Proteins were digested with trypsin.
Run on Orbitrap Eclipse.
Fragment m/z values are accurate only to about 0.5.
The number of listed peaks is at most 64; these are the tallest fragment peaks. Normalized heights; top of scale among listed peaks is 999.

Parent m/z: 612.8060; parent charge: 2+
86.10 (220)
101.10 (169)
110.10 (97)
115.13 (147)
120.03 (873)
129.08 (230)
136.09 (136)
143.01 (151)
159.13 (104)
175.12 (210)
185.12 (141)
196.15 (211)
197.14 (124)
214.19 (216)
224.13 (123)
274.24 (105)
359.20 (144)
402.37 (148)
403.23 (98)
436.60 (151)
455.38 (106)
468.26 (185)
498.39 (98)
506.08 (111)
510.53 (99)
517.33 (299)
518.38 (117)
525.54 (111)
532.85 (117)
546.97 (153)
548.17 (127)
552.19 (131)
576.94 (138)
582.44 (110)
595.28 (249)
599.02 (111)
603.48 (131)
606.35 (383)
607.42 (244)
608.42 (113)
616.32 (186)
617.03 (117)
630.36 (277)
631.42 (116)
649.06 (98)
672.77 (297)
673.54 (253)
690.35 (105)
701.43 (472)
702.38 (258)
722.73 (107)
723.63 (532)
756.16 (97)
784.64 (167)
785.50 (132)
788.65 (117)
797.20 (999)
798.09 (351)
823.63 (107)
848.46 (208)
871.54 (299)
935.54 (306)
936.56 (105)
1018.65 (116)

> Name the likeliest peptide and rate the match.
AAFSM(ox)ALDQVR
P(correct): 99%

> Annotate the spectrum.
86.10 immonium L/I, 115.13 a2, 120.03 immonium F, 143.01 b2, 175.12 y1, 274.24 y2, 359.20 b4-18, 402.37 y3, 468.26 y8(2+), 517.33 y4, 518.38 y4 M+1, 595.28 b6, 630.36 y5, 631.42 y5 M+1, 690.35 b7-18, 701.43 y6, 702.38 y6 M+1, 848.46 y7, 935.54 y8, 936.56 y8 M+1

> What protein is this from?
Na+/H+ exchanger NHE1 (TGME49_259200, S8F167), residues 954 to 964.